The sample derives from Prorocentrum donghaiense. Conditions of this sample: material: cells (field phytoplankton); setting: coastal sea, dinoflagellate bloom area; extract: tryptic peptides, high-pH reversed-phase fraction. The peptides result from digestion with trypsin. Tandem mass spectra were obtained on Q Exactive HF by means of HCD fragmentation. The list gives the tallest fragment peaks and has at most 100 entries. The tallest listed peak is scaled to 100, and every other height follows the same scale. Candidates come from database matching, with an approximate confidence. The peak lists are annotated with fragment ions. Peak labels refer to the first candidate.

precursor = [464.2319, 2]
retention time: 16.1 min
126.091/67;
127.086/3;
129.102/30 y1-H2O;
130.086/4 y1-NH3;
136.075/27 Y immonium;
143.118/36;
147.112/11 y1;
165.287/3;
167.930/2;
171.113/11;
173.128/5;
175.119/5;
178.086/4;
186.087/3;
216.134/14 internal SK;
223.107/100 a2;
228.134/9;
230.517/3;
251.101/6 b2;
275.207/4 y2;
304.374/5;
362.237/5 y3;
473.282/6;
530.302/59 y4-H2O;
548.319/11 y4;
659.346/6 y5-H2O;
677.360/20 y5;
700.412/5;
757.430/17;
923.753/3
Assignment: SYEWSKK, 98%
Calculated monoisotopic mass: 926.4498 Da | Explained intensity: 61% | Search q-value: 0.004 | Order not fixed by the main ion series: S1-Y2